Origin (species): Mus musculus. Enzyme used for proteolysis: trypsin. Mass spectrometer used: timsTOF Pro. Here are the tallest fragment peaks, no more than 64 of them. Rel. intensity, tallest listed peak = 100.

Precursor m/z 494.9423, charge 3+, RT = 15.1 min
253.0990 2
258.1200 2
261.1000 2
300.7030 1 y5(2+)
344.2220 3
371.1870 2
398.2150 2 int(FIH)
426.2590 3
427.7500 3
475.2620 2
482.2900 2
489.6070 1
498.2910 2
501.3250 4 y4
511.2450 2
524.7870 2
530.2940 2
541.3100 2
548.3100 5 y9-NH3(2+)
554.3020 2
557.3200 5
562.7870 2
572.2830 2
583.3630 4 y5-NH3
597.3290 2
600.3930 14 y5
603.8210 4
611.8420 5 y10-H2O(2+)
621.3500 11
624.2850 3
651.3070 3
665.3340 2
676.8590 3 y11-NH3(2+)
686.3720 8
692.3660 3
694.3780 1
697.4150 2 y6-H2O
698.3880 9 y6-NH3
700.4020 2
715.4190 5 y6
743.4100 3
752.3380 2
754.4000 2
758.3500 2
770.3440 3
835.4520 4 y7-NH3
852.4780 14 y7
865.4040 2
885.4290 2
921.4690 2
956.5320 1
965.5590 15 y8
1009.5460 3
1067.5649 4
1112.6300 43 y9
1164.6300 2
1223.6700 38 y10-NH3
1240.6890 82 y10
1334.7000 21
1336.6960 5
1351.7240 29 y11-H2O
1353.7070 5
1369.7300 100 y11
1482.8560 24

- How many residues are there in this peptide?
  Peptide length = 12 residues.

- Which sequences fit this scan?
  - IEQFIHDVGLRR (confidence 0.99)